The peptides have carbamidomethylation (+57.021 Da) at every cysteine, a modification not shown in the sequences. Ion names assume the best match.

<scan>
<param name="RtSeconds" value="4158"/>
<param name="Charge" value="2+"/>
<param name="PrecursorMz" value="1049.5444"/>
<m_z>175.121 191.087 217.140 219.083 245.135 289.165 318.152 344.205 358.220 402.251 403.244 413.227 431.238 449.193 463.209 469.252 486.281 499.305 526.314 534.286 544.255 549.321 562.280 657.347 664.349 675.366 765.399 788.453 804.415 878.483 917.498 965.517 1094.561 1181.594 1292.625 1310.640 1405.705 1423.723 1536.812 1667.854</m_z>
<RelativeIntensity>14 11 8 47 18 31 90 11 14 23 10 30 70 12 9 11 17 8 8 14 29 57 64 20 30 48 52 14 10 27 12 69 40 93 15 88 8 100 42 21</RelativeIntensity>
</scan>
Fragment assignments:
- 175.121: y1 +R
- 289.165: y2 +N
- 402.251: y3 +L
- 549.321: y4 +F
- 664.349: y5 +D
- 765.399: y6 +T
- 878.483: y7 +L
- 965.517: y8 +S
- 1094.561: y9 +E
- 1181.594: y10 +S
- 1310.640: y11 +E
- 1423.723: y12 +L
- 1536.812: y13 +I
- 1667.854: y14 +M
- 219.083: b2 +SM
- 318.152: b3 +V
- 431.238: b4 +L
- 562.280: b5 +M
- 675.366: b6 +I
- 788.453: b7 +L
- 917.498: b8 +E
- 1292.625: y11-H2O
- 1405.705: y12-H2O
- 413.227: b4-H2O
- 191.087: a2
- 403.244: a4
- 534.286: a5
- 217.140: LM-CO internal
- 245.135: LM internal
- 344.205: MVL internal
- 358.220: LMI internal
Peptide: SMVLMILESESLTDFLNR, 99%
Calculated monoisotopic mass: 2097.0486 Da | Cleavages seen: 16 of 17 | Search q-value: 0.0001 | Species: Carnobacterium maltaromaticum

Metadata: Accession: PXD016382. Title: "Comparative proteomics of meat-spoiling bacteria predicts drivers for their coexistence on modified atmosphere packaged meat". Peptides were produced with trypsin as the protease. The instrument in this experiment was Q Exactive HF-X; ions were fragmented by HCD.